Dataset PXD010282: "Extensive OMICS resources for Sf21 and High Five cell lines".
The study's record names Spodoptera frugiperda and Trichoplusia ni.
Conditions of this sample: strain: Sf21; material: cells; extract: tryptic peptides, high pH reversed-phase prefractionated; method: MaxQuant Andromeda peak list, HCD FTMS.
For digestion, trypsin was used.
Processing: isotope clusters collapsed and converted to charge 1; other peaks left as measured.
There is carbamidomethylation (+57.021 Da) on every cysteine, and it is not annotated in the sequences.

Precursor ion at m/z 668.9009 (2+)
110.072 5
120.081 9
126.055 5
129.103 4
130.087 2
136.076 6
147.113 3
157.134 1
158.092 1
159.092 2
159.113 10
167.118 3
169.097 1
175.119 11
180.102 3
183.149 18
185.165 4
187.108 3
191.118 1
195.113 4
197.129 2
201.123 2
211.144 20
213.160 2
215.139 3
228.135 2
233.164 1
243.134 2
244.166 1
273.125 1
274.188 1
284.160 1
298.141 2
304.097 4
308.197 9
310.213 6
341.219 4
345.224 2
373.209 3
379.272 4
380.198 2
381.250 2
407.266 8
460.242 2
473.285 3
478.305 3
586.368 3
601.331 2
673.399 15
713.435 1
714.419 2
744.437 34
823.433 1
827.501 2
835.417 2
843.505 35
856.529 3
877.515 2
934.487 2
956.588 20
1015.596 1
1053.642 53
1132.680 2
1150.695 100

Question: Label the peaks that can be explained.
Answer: [(175.12, "y(1) +R"), (274.19, "y(2) +V"), (345.22, "y(3) +A"), (473.29, "y(4) +Q"), (586.37, "y(5) +L"), (673.40, "y(6) +S"), (744.44, "y(7) +A"), (843.51, "y(8) +V"), (956.59, "y(9) +L"), (1053.64, "y(10) +P"), (1150.70, "y(11) +P"), (187.11, "b(2) +SV"), (284.16, "b(3) +P"), (158.09, "y(1)-NH3"), (1132.68, "y(11)-H2O"), (169.10, "b(2)-H2O"), (159.11, "a(2)"), (167.12, "internal PP-CO"), (183.15, "internal PL-CO"), (185.17, "internal LV-CO"), (195.11, "internal PP"), (197.13, "internal VP"), (201.12, "internal SL"), (211.14, "internal PL"), (213.16, "internal LV"), (308.20, "internal PPL"), (310.21, "internal PLV"), (381.25, "internal PLVA"), (407.27, "internal VPPL"), (478.31, "internal PPLVA")]

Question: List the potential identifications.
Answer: {"SVPPLVASLQAVR": 0.99}